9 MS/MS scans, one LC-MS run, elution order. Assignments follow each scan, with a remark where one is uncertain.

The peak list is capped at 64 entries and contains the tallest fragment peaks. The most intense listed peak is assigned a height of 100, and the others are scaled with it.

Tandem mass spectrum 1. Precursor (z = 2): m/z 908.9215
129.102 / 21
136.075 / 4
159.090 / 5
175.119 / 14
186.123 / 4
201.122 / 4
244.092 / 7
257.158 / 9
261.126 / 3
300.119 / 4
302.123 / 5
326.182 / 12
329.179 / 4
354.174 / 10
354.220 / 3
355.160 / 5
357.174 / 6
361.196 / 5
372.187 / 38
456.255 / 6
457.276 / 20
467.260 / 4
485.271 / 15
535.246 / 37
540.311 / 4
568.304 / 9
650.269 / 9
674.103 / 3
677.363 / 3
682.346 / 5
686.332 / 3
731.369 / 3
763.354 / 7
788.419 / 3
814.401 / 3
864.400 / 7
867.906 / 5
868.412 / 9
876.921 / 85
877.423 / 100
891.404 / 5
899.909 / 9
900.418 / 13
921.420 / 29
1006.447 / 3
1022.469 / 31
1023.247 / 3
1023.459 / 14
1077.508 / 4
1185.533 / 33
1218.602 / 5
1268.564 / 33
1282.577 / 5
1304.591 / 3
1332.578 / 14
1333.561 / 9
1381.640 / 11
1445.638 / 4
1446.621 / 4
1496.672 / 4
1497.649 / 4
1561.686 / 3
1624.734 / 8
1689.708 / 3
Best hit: KGADIM(ox)YTGTLDC(pam)WR, 90%
Chemical formula: C78H121N21O25S2
Bonds covered: 13 of 14
Peaks accounted for:
129.102 / 21 = ?
136.075 / 4 = Imm-Y
159.090 / 5 = Imm-W
175.119 / 14 = y1
186.123 / 4 = b2
201.122 / 4 = ?
244.092 / 7 = internal-GAD
257.158 / 9 = b3
261.126 / 3 = internal-IM(ox)
300.119 / 4 = ?
302.123 / 5 = ?
326.182 / 12 = ?
329.179 / 4 = ?
354.174 / 10 = b4-H2O
354.220 / 3 = ?
355.160 / 5 = b4-NH3
357.174 / 6 = internal-GADI
361.196 / 5 = y2
372.187 / 38 = b4
456.255 / 6 = ?
457.276 / 20 = a5
467.260 / 4 = b5-H2O
485.271 / 15 = b5
535.246 / 37 = y3
540.311 / 4 = ?
568.304 / 9 = b6-CH4SO
650.269 / 9 = y4
674.103 / 3 = ?
677.363 / 3 = ?
682.346 / 5 = ?
686.332 / 3 = ?
731.369 / 3 = b7-CH4SO
763.354 / 7 = y5
788.419 / 3 = ?
814.401 / 3 = ?
864.400 / 7 = y6
867.906 / 5 = ?
868.412 / 9 = ?
876.921 / 85 = precursor-CH4SO++
877.423 / 100 = precursor-CH4SO++ M+1
891.404 / 5 = ?
899.909 / 9 = precursor-H2O++
900.418 / 13 = precursor-H2O++ M+1
921.420 / 29 = y7
1006.447 / 3 = ?
1022.469 / 31 = y8
1023.247 / 3 = ?
1023.459 / 14 = ?
1077.508 / 4 = ?
1185.533 / 33 = y9
1218.602 / 5 = b12-CH4SO
1268.564 / 33 = y10-CH4SO
1282.577 / 5 = ?
1304.591 / 3 = ?
1332.578 / 14 = y10
1333.561 / 9 = ?
1381.640 / 11 = ?
1445.638 / 4 = y11
1446.621 / 4 = ?
1496.672 / 4 = y12-CH4SO
1497.649 / 4 = ?
1561.686 / 3 = ?
1624.734 / 8 = y14-CH4SO
1689.708 / 3 = ?

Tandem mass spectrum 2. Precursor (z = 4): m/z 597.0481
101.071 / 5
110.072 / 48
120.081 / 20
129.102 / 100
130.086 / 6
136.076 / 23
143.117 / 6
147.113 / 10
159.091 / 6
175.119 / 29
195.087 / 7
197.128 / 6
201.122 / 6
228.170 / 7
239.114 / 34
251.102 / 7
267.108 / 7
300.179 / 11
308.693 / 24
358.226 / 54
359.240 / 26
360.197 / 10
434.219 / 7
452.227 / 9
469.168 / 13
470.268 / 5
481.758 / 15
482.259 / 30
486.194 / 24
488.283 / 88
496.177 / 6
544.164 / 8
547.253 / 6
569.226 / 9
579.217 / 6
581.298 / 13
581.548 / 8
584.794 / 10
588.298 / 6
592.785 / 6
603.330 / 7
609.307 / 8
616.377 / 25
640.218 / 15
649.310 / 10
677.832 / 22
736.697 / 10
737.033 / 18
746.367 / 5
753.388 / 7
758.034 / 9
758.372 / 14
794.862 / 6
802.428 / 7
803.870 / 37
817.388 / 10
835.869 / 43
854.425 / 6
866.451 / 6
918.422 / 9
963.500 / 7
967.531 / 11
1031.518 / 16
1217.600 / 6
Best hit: LGLM(ox)RDDTLHET(fo)EDVKEAIR, 85%
Chemical formula: C99H165N29O37S
Bonds covered: 10 of 19
Peaks accounted for:
101.071 / 5 = ?
110.072 / 48 = Imm-H
120.081 / 20 = ?
129.102 / 100 = ?
130.086 / 6 = ?
136.076 / 23 = ?
143.117 / 6 = a2
147.113 / 10 = ?
159.091 / 6 = ?
175.119 / 29 = y1
195.087 / 7 = ?
197.128 / 6 = ?
201.122 / 6 = ?
228.170 / 7 = internal-VK
239.114 / 34 = internal-HE-CO
251.102 / 7 = ?
267.108 / 7 = internal-HE
300.179 / 11 = y5-NH3++
308.693 / 24 = y5++
358.226 / 54 = y6++
359.240 / 26 = y3
360.197 / 10 = ?
434.219 / 7 = ?
452.227 / 9 = y11+++
469.168 / 13 = ?
470.268 / 5 = y4-H2O
481.758 / 15 = ?
482.259 / 30 = ?
486.194 / 24 = ?
488.283 / 88 = y4
496.177 / 6 = ?
544.164 / 8 = ?
547.253 / 6 = ?
569.226 / 9 = ?
579.217 / 6 = ?
581.298 / 13 = ?
581.548 / 8 = ?
584.794 / 10 = b10++
588.298 / 6 = ?
592.785 / 6 = precursor-NH3++++
603.330 / 7 = ?
609.307 / 8 = y10++
616.377 / 25 = y5
640.218 / 15 = ?
649.310 / 10 = b11++
677.832 / 22 = y11++
736.697 / 10 = ?
737.033 / 18 = ?
746.367 / 5 = ?
753.388 / 7 = b7-CH4SO
758.034 / 9 = y19+++
758.372 / 14 = y19+++ M+1
794.862 / 6 = ?
802.428 / 7 = ?
803.870 / 37 = ?
817.388 / 10 = b7
835.869 / 43 = b14++
854.425 / 6 = ?
866.451 / 6 = ?
918.422 / 9 = ?
963.500 / 7 = ?
967.531 / 11 = ?
1031.518 / 16 = b9
1217.600 / 6 = y10

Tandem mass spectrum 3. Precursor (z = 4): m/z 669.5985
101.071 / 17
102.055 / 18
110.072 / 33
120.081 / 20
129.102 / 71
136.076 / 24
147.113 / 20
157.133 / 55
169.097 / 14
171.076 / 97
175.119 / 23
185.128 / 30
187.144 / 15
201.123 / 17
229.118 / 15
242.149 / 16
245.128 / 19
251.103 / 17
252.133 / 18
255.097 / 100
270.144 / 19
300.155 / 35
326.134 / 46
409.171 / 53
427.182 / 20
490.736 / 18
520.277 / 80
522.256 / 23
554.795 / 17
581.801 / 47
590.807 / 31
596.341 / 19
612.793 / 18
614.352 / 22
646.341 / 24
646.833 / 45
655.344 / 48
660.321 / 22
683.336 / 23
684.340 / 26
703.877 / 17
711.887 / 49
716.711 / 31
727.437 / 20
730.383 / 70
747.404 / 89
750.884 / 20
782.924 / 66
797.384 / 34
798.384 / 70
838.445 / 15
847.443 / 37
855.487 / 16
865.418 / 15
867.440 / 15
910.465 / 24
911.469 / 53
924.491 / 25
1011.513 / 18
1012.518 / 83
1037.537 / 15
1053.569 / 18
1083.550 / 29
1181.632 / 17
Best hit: ALDLDPS(fo)KTNVSGGAIALGHPLGGSGSR, 20% or ALDLDPSKT(fo)NVSGGAIALGHPLGGSGSR, 10% or ALDLDPSK(fo)TNVSGGAIALGHPLGGSGSR, 5%
Peaks accounted for for the first candidate:
101.071 / 17 = ?
102.055 / 18 = ?
110.072 / 33 = Imm-H
120.081 / 20 = ?
129.102 / 71 = ?
136.076 / 24 = ?
147.113 / 20 = ?
157.133 / 55 = a2
169.097 / 14 = ?
171.076 / 97 = ?
175.119 / 23 = y1
185.128 / 30 = b2
187.144 / 15 = ?
201.123 / 17 = ?
229.118 / 15 = ?
242.149 / 16 = internal-GAI
245.128 / 19 = ?
251.103 / 17 = ?
252.133 / 18 = ?
255.097 / 100 = ?
270.144 / 19 = ?
300.155 / 35 = b3
326.134 / 46 = ?
409.171 / 53 = ?
427.182 / 20 = ?
490.736 / 18 = ?
520.277 / 80 = ?
522.256 / 23 = ?
554.795 / 17 = y12++
581.801 / 47 = ?
590.807 / 31 = ?
596.341 / 19 = ?
612.793 / 18 = ?
614.352 / 22 = ?
646.341 / 24 = ?
646.833 / 45 = ?
655.344 / 48 = internal-PS(fo)KTNV
660.321 / 22 = ?
683.336 / 23 = b14-H2O++
684.340 / 26 = ?
703.877 / 17 = y16++
711.887 / 49 = ?
716.711 / 31 = y23+++
727.437 / 20 = ?
730.383 / 70 = y8
747.404 / 89 = ?
750.884 / 20 = ?
782.924 / 66 = ?
797.384 / 34 = ?
798.384 / 70 = ?
838.445 / 15 = ?
847.443 / 37 = ?
855.487 / 16 = ?
865.418 / 15 = ?
867.440 / 15 = y9
910.465 / 24 = ?
911.469 / 53 = ?
924.491 / 25 = ?
1011.513 / 18 = ?
1012.518 / 83 = ?
1037.537 / 15 = ?
1053.569 / 18 = ?
1083.550 / 29 = ?
1181.632 / 17 = ?

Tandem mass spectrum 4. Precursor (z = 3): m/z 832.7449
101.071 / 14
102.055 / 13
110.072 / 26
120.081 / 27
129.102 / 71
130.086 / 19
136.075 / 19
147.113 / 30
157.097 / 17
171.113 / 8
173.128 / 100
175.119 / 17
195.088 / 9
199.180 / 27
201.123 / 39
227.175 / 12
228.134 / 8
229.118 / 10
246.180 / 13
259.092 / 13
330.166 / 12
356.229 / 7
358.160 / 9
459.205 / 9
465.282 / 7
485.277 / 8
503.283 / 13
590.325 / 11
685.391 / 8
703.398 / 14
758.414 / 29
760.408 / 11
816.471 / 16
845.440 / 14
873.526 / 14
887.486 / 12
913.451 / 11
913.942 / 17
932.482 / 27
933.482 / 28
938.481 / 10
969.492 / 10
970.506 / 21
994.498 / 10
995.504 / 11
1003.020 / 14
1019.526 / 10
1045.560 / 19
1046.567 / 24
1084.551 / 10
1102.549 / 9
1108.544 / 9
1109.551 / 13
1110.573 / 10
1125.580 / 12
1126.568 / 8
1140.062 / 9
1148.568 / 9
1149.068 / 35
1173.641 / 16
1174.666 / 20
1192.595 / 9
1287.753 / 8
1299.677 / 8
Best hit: TVEEVLGHFGVNESTGLSLEQVK with an aluminium ion in place of three protons (+23.958 Da) (unlocalised), 40%
Peaks accounted for:
101.071 / 14 = Imm-Q
102.055 / 13 = Imm-E
110.072 / 26 = Imm-H
120.081 / 27 = Imm-F
129.102 / 71 = y1-H2O
130.086 / 19 = y1-NH3
136.075 / 19 = ?
147.113 / 30 = y1
157.097 / 17 = ?
171.113 / 8 = ?
173.128 / 100 = a2
175.119 / 17 = ?
195.088 / 9 = ?
199.180 / 27 = ?
201.123 / 39 = b2
227.175 / 12 = ?
228.134 / 8 = ?
229.118 / 10 = ?
246.180 / 13 = y2
259.092 / 13 = ?
330.166 / 12 = b3
356.229 / 7 = y3-H2O
358.160 / 9 = internal-VEE
459.205 / 9 = b4
465.282 / 7 = ?
485.277 / 8 = y4-H2O
503.283 / 13 = y4
590.325 / 11 = ?
685.391 / 8 = y6-H2O
703.398 / 14 = y6
758.414 / 29 = ?
760.408 / 11 = ?
816.471 / 16 = y7
845.440 / 14 = ?
873.526 / 14 = ?
887.486 / 12 = ?
913.451 / 11 = y17++
913.942 / 17 = ?
932.482 / 27 = ?
933.482 / 28 = ?
938.481 / 10 = ?
969.492 / 10 = ?
970.506 / 21 = ?
994.498 / 10 = b9-H2O
995.504 / 11 = b9-H2O M+1
1003.020 / 14 = ?
1019.526 / 10 = y19++
1045.560 / 19 = ?
1046.567 / 24 = ?
1084.551 / 10 = ?
1102.549 / 9 = ?
1108.544 / 9 = ?
1109.551 / 13 = ?
1110.573 / 10 = ?
1125.580 / 12 = ?
1126.568 / 8 = ?
1140.062 / 9 = ?
1148.568 / 9 = y21++
1149.068 / 35 = ?
1173.641 / 16 = ?
1174.666 / 20 = ?
1192.595 / 9 = ?
1287.753 / 8 = ?
1299.677 / 8 = ?

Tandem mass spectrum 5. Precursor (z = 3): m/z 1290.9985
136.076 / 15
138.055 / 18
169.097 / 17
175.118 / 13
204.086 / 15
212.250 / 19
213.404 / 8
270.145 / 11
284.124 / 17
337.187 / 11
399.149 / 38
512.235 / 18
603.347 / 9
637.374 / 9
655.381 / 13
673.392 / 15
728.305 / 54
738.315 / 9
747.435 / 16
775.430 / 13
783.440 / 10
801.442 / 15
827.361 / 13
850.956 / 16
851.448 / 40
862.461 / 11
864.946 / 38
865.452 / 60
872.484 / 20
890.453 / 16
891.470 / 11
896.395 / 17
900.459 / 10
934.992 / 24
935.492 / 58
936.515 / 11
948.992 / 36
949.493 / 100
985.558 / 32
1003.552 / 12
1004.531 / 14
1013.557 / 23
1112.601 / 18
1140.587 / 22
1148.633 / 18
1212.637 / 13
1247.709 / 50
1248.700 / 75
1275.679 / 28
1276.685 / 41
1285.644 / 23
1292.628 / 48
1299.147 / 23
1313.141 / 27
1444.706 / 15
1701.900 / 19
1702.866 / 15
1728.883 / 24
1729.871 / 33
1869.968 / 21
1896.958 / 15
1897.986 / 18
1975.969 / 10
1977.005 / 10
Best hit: KGSITSVQAIYVPADDLTDPAPATTFAHLDATTVLS(fo)R, 25% or KGSITSVQAIYVPADDLTDPAPATTFAHLDATT(fo)VLSR, 15%
Peaks accounted for for the first candidate:
136.076 / 15 = Imm-Y
138.055 / 18 = ?
169.097 / 17 = b2-NH3
175.118 / 13 = y1
204.086 / 15 = ?
212.250 / 19 = ?
213.404 / 8 = ?
270.145 / 11 = internal-PAT
284.124 / 17 = internal-PAD
337.187 / 11 = internal-PAPA
399.149 / 38 = internal-PADD
512.235 / 18 = internal-PADDL
603.347 / 9 = y5
637.374 / 9 = ?
655.381 / 13 = b7-H2O
673.392 / 15 = b7
728.305 / 54 = ?
738.315 / 9 = ?
747.435 / 16 = ?
775.430 / 13 = y7
783.440 / 10 = b8-H2O
801.442 / 15 = b8
827.361 / 13 = ?
850.956 / 16 = ?
851.448 / 40 = ?
862.461 / 11 = ?
864.946 / 38 = y16++
865.452 / 60 = y16++ M+1
872.484 / 20 = b9
890.453 / 16 = y8
891.470 / 11 = y17-H2O++
896.395 / 17 = ?
900.459 / 10 = y17++
934.992 / 24 = ?
935.492 / 58 = ?
936.515 / 11 = ?
948.992 / 36 = y18++
949.493 / 100 = ?
985.558 / 32 = b10
1003.552 / 12 = y9
1004.531 / 14 = ?
1013.557 / 23 = ?
1112.601 / 18 = ?
1140.587 / 22 = y10
1148.633 / 18 = b11
1212.637 / 13 = ?
1247.709 / 50 = b12
1248.700 / 75 = ?
1275.679 / 28 = ?
1276.685 / 41 = ?
1285.644 / 23 = ?
1292.628 / 48 = ?
1299.147 / 23 = ?
1313.141 / 27 = ?
1444.706 / 15 = ?
1701.900 / 19 = ?
1702.866 / 15 = ?
1728.883 / 24 = y16
1729.871 / 33 = ?
1869.968 / 21 = ?
1896.958 / 15 = y18
1897.986 / 18 = ?
1975.969 / 10 = ?
1977.005 / 10 = ?

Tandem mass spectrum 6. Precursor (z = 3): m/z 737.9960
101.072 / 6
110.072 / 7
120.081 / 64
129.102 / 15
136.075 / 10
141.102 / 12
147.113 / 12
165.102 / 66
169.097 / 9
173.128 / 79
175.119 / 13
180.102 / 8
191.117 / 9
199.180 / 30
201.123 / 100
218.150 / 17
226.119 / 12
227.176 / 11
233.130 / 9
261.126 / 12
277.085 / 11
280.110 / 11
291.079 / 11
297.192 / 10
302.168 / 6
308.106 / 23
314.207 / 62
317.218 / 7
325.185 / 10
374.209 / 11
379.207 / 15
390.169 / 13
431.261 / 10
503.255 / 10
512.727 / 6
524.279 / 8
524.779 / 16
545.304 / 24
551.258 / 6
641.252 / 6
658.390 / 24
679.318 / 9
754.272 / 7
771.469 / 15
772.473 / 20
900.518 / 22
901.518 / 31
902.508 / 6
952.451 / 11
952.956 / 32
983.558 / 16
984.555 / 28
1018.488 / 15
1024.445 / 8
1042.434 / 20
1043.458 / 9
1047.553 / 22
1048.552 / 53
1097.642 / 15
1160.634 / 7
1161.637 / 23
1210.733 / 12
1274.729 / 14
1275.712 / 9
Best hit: FC(cam)PAGVYEFVPLEQGDGFR and an aluminium ion in place of three protons (+23.958 Da), position not fixed by the fragments, 40%
Peaks accounted for:
101.072 / 6 = Imm-Q
110.072 / 7 = ?
120.081 / 64 = Imm-F
129.102 / 15 = ?
136.075 / 10 = Imm-Y
141.102 / 12 = ?
147.113 / 12 = ?
165.102 / 66 = ?
169.097 / 9 = ?
173.128 / 79 = ?
175.119 / 13 = y1
180.102 / 8 = ?
191.117 / 9 = ?
199.180 / 30 = ?
201.123 / 100 = ?
218.150 / 17 = ?
226.119 / 12 = ?
227.176 / 11 = ?
233.130 / 9 = ?
261.126 / 12 = ?
277.085 / 11 = ?
280.110 / 11 = a2
291.079 / 11 = ?
297.192 / 10 = ?
302.168 / 6 = ?
308.106 / 23 = b2
314.207 / 62 = ?
317.218 / 7 = ?
325.185 / 10 = ?
374.209 / 11 = ?
379.207 / 15 = y3
390.169 / 13 = ?
431.261 / 10 = ?
503.255 / 10 = ?
512.727 / 6 = y9-H2O++
524.279 / 8 = ?
524.779 / 16 = ?
545.304 / 24 = ?
551.258 / 6 = y5
641.252 / 6 = ?
658.390 / 24 = ?
679.318 / 9 = y6
754.272 / 7 = ?
771.469 / 15 = ?
772.473 / 20 = ?
900.518 / 22 = ?
901.518 / 31 = ?
902.508 / 6 = ?
952.451 / 11 = ?
952.956 / 32 = y17++
983.558 / 16 = ?
984.555 / 28 = ?
1018.488 / 15 = ?
1024.445 / 8 = y9-H2O
1042.434 / 20 = y9
1043.458 / 9 = ?
1047.553 / 22 = ?
1048.552 / 53 = ?
1097.642 / 15 = ?
1160.634 / 7 = ?
1161.637 / 23 = ?
1210.733 / 12 = ?
1274.729 / 14 = ?
1275.712 / 9 = ?

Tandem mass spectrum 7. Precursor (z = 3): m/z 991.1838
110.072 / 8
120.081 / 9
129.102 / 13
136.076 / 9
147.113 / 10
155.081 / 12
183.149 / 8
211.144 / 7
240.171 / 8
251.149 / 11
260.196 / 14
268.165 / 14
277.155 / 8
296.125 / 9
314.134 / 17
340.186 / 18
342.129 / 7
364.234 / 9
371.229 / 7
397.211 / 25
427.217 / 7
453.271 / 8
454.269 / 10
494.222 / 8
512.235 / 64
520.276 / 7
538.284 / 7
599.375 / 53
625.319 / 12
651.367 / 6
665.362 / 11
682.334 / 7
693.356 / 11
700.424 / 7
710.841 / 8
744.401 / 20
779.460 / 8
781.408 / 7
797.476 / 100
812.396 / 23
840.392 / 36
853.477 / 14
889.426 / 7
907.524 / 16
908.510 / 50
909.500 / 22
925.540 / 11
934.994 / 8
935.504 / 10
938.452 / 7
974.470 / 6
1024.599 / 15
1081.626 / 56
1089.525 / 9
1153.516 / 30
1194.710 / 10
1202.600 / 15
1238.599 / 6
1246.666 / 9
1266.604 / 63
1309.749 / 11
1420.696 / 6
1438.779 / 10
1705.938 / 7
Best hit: IHIS(fo)DVM(ox)PTDLPGLEDLGVQPTPLELK, 65% or IHISDVM(ox)PT(fo)DLPGLEDLGVQPTPLELK, 20%
Peaks accounted for for the first candidate:
110.072 / 8 = Imm-H
120.081 / 9 = ?
129.102 / 13 = y1-H2O
136.076 / 9 = ?
147.113 / 10 = y1
155.081 / 12 = internal-PG
183.149 / 8 = internal-LP-CO
211.144 / 7 = internal-LP
240.171 / 8 = ?
251.149 / 11 = b2
260.196 / 14 = y2
268.165 / 14 = internal-LPG
277.155 / 8 = ?
296.125 / 9 = internal-PTD-H2O
314.134 / 17 = internal-PTD
340.186 / 18 = internal-PLE
342.129 / 7 = ?
364.234 / 9 = b3
371.229 / 7 = y3-H2O
397.211 / 25 = internal-PGLE
427.217 / 7 = internal-PTDL
453.271 / 8 = internal-PLEL
454.269 / 10 = y8-H2O++
494.222 / 8 = ?
512.235 / 64 = internal-PGLED
520.276 / 7 = ?
538.284 / 7 = internal-PTPLE
599.375 / 53 = y5
625.319 / 12 = internal-PGLEDL
651.367 / 6 = internal-PTPLEL
665.362 / 11 = a6
682.334 / 7 = b12++
693.356 / 11 = b6
700.424 / 7 = y6
710.841 / 8 = b13++
744.401 / 20 = ?
779.460 / 8 = y7-H2O
781.408 / 7 = ?
797.476 / 100 = y7
812.396 / 23 = a7
840.392 / 36 = b7
853.477 / 14 = y16++
889.426 / 7 = b16++
907.524 / 16 = y8-H2O
908.510 / 50 = y8-NH3
909.500 / 22 = ?
925.540 / 11 = y8
934.994 / 8 = ?
935.504 / 10 = ?
938.452 / 7 = ?
974.470 / 6 = b18++
1024.599 / 15 = y9
1081.626 / 56 = y10
1089.525 / 9 = b10-CH4SO
1153.516 / 30 = b10
1194.710 / 10 = y11
1202.600 / 15 = b11-CH4SO
1238.599 / 6 = ?
1246.666 / 9 = ?
1266.604 / 63 = b11
1309.749 / 11 = y12
1420.696 / 6 = ?
1438.779 / 10 = y13
1705.938 / 7 = y16

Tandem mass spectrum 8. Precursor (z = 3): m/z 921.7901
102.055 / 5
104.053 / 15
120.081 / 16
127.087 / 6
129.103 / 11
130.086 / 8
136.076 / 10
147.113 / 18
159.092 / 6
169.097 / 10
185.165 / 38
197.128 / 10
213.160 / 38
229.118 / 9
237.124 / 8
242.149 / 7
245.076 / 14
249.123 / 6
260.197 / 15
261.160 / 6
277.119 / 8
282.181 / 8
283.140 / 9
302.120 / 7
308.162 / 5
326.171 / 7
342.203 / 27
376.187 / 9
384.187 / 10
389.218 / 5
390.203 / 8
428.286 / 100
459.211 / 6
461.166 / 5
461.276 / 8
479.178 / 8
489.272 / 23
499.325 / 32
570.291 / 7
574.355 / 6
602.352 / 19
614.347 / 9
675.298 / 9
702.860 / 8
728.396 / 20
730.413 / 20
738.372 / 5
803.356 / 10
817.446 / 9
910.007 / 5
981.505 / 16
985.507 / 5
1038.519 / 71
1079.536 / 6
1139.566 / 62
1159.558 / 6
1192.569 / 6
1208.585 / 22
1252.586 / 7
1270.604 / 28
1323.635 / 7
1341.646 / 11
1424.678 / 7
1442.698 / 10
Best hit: IVEFLQSFDEITAMTGD(-h2o)GVNDAPALK, 85%
Chemical formula: C123H191N29O41S
Bonds covered: 20 of 25
Peaks accounted for:
102.055 / 5 = Imm-E
104.053 / 15 = Imm-M
120.081 / 16 = Imm-F
127.087 / 6 = ?
129.103 / 11 = y1-H2O
130.086 / 8 = y1-NH3
136.076 / 10 = ?
147.113 / 18 = y1
159.092 / 6 = ?
169.097 / 10 = internal-AP
185.165 / 38 = a2
197.128 / 10 = ?
213.160 / 38 = b2
229.118 / 9 = internal-VE
237.124 / 8 = ?
242.149 / 7 = internal-LQ
245.076 / 14 = internal-DE
249.123 / 6 = internal-EF-CO
260.197 / 15 = y2
261.160 / 6 = internal-FL
277.119 / 8 = internal-EF
282.181 / 8 = internal-PAL
283.140 / 9 = ?
302.120 / 7 = ?
308.162 / 5 = ?
326.171 / 7 = ?
342.203 / 27 = b3
376.187 / 9 = internal-VEF
384.187 / 10 = ?
389.218 / 5 = internal-FLQ
390.203 / 8 = internal-EFL
428.286 / 100 = y4
459.211 / 6 = internal-DEIT
461.166 / 5 = ?
461.276 / 8 = a4
479.178 / 8 = internal-SFDE
489.272 / 23 = b4
499.325 / 32 = y5
570.291 / 7 = y12++
574.355 / 6 = ?
602.352 / 19 = b5
614.347 / 9 = y6
675.298 / 9 = ?
702.860 / 8 = ?
728.396 / 20 = y7
730.413 / 20 = b6
738.372 / 5 = ?
803.356 / 10 = ?
817.446 / 9 = b7
910.007 / 5 = ?
981.505 / 16 = y10
985.507 / 5 = ?
1038.519 / 71 = y11
1079.536 / 6 = b9
1139.566 / 62 = y12
1159.558 / 6 = ?
1192.569 / 6 = ?
1208.585 / 22 = b10
1252.586 / 7 = y13-H2O
1270.604 / 28 = y13
1323.635 / 7 = y14-H2O
1341.646 / 11 = y14
1424.678 / 7 = y15-H2O
1442.698 / 10 = y15

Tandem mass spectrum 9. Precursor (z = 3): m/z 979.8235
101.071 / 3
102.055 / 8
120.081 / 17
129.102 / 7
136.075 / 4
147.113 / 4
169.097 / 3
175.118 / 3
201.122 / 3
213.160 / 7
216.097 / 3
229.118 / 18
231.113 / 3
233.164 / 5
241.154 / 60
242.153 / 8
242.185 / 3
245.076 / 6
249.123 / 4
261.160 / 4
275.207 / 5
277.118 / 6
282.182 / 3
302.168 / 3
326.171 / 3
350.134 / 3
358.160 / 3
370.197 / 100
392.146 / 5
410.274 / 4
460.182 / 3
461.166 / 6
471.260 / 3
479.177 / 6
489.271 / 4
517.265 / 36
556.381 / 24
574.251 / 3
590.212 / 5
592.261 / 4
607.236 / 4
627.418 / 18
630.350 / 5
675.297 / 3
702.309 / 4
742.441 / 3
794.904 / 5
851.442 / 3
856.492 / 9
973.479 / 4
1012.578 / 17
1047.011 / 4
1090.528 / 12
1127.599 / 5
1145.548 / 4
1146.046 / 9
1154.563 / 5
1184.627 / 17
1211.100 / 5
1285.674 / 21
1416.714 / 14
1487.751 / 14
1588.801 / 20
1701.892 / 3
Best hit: (fo)-IVEFLQSFDEITAMTGDGVNDAPALKK, 90%
Chemical formula: C130H205N31O44S
Bonds covered: 21 of 26
Peaks accounted for:
101.071 / 3 = Imm-Q
102.055 / 8 = Imm-E
120.081 / 17 = Imm-F
129.102 / 7 = y1-H2O
136.075 / 4 = ?
147.113 / 4 = y1
169.097 / 3 = internal-AP
175.118 / 3 = ?
201.122 / 3 = internal-VE-CO
213.160 / 7 = a2
216.097 / 3 = internal-QS
229.118 / 18 = internal-VE
231.113 / 3 = ?
233.164 / 5 = internal-FL-CO
241.154 / 60 = b2
242.153 / 8 = ?
242.185 / 3 = internal-LK
245.076 / 6 = internal-DE
249.123 / 4 = internal-EF-CO
261.160 / 4 = internal-FL
275.207 / 5 = y2
277.118 / 6 = internal-EF
282.182 / 3 = internal-PAL
302.168 / 3 = ?
326.171 / 3 = ?
350.134 / 3 = internal-SFD
358.160 / 3 = internal-DEI
370.197 / 100 = b3
392.146 / 5 = internal-FDE
410.274 / 4 = internal-PALK
460.182 / 3 = ?
461.166 / 6 = ?
471.260 / 3 = ?
479.177 / 6 = internal-SFDE
489.271 / 4 = a4
517.265 / 36 = b4
556.381 / 24 = y5
574.251 / 3 = ?
590.212 / 5 = ?
592.261 / 4 = ?
607.236 / 4 = ?
627.418 / 18 = y6
630.350 / 5 = b5
675.297 / 3 = ?
702.309 / 4 = ?
742.441 / 3 = y7
794.904 / 5 = y16++
851.442 / 3 = y17++
856.492 / 9 = y8
973.479 / 4 = y19++
1012.578 / 17 = y10
1047.011 / 4 = y20++
1090.528 / 12 = y21++
1127.599 / 5 = y11
1145.548 / 4 = y22-H2O++
1146.046 / 9 = y22-NH3++
1154.563 / 5 = y22++
1184.627 / 17 = y12
1211.100 / 5 = y23++
1285.674 / 21 = y13
1416.714 / 14 = y14
1487.751 / 14 = y15
1588.801 / 20 = y16
1701.892 / 3 = y17

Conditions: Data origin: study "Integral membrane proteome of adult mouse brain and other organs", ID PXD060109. This sample is of Mus musculus origin. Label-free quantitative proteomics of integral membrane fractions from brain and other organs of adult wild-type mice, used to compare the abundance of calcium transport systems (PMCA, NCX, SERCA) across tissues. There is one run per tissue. The sample: genotype: wild type; material: heart; extract: integral membrane fraction (carbonate-extracted); time: adult. The protease here was trypsin.